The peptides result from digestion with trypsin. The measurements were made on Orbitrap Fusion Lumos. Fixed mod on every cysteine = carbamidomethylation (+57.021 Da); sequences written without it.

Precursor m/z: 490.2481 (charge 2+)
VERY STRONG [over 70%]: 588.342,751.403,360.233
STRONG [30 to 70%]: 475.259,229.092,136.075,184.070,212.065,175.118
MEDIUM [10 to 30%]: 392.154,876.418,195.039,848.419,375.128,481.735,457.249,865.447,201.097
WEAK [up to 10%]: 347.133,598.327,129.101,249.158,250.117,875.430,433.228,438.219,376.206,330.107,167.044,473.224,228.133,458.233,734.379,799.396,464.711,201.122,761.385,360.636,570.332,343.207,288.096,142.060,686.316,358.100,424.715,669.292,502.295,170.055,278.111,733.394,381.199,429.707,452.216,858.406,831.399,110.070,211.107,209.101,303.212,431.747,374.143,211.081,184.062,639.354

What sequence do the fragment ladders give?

Precursor m/z 490.2481, charge 2+, neutral mass 978.482 Da.

The y series goes from the C-terminus, and its starting value is water plus a proton (19.018):
y1 175.118: +156.100 = R
y2 303.212: +128.094 = K
y3 360.233: +57.021 = G
y4 475.259: +115.026 = D
y5 588.342: +113.083 = L/I
y6 751.403: +163.061 = Y
y7 865.447: +114.044 = N
Last y ion to whole peptide (MH+): 114.04 = N

For the b series, read from the N-terminus and start from a proton (1.007):
b2 229.092: +228.085 = a gap (could be M + P, or N + N, in either order)
b3 392.154: +163.062 = Y

The matching peptide is NNYLDGKR; 978.488 Da is its calculated mass. Caveat: nothing in these steps tells L from I.

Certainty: 0.99
Peak annotations:
m/z 136.075: imm(Y)
m/z 175.118: y1+
m/z 201.097: a2+
m/z 211.081: b2-H2O+
m/z 212.065: b2-NH3+
m/z 229.092: b2+
m/z 250.117: int(NY-CO)
m/z 278.111: int(NY)
m/z 303.212: y2+
m/z 343.207: y3-NH3+
m/z 360.233: y3+
m/z 374.143: b3-H2O+
m/z 375.128: b3-NH3+
m/z 376.206: y6++
m/z 392.154: b3+
m/z 424.715: y7-NH3++
m/z 433.228: y7++
m/z 457.249: y4-H2O+
m/z 458.233: y4-NH3+
m/z 475.259: y4+
m/z 481.735: p-NH3++
m/z 570.332: y5-H2O+
m/z 588.342: y5+
m/z 733.394: y6-H2O+
m/z 734.379: y6-NH3+
m/z 751.403: y6+
m/z 848.419: y7-NH3+
m/z 865.447: y7+